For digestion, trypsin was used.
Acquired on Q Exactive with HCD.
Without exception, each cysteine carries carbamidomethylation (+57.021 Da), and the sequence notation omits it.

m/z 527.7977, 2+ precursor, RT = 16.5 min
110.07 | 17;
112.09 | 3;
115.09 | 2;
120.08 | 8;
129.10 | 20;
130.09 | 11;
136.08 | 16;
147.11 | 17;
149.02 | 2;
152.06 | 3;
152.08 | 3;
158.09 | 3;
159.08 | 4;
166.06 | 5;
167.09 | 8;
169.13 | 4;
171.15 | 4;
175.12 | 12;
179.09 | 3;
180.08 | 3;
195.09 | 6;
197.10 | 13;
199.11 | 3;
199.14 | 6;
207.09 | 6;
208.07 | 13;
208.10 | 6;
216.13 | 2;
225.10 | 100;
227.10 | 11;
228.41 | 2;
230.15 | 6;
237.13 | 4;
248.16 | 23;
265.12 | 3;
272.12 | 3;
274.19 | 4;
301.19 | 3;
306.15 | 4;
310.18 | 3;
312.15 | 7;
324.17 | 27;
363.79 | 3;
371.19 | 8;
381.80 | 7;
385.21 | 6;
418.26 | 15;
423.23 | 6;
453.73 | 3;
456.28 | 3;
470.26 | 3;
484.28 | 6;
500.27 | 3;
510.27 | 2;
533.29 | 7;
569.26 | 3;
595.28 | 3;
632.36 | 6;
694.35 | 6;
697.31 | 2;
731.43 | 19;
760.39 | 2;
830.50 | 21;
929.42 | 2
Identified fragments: 110.07: H immonium | 129.10: y1-H2O | 130.09: y1-NH3 | 147.11: y1 | 171.15: int VV-CO | 197.10: a2 | 199.14: int VV | 207.09: b2-H2O | 225.10: b2 | 230.15: y2-H2O | 237.13: int HV | 248.16: y2 | 272.12: int VN[Deamidated]G | 306.15: b3-H2O | 324.17: b3 | 371.19: int VVN[Deamidated]G | 385.21: int VN[Deamidated]GI | 418.26: y4 | 423.23: b4 | 484.28: y9^2 | 533.29: y5 | 632.36: y6 | 694.35: b7 | 731.43: y7 | 830.50: y8
First choice: SHVVVN[Deamidated]GITK (0.99)
Formula: C46H79N13O15 | Monoisotopic mass: 1053.5819 Da | Error: -1.0 ppm | Backbone bonds with an ion: 9 of 9 | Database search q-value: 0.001 | Observed mass: 1053.581 Da